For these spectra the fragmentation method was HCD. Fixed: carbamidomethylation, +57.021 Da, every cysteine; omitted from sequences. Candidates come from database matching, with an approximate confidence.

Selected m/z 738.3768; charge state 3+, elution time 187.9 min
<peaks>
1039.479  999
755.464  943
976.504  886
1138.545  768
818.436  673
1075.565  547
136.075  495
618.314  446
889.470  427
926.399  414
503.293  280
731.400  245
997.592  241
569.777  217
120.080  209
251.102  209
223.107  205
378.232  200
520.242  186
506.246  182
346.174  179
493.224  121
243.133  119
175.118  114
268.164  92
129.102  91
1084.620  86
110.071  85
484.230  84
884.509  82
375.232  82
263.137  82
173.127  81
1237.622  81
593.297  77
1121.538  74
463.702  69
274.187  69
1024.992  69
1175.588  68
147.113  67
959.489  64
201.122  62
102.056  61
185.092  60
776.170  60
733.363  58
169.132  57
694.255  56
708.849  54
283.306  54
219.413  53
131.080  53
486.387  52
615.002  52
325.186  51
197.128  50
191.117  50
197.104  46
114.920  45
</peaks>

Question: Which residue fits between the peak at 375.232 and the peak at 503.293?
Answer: The spacing of 128.061 matches glutamine (Q), whose residue mass is 128.059.

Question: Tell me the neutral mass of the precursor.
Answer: 2212.109 Da; that is (m/z − 1.00728) times 3.

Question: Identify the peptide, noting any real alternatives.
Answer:
1) AQFHPTEDLVVSASLDQTVR: 0.99

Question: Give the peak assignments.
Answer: 175.118 (y1), 274.187 (y2), 375.232 (y3), 503.293 (y4), 618.314 (y5), 731.400 (y6), 818.436 (y7), 889.470 (y8), 976.504 (y9), 1075.565 (y10), 484.230 (b4), 926.399 (b8), 463.702 (b8 2+), 1039.479 (b9), 520.242 (b9 2+), 1138.545 (b10), 569.777 (b10 2+), 1237.622 (b11), 959.489 (y9-NH3), 1121.538 (b10-NH3), 733.363 (b14-NH3 2+), 173.127 (internal-SL-CO), 201.122 (internal-SL), 102.056 (imm(E)), 110.071 (imm(H)), 120.080 (imm(F))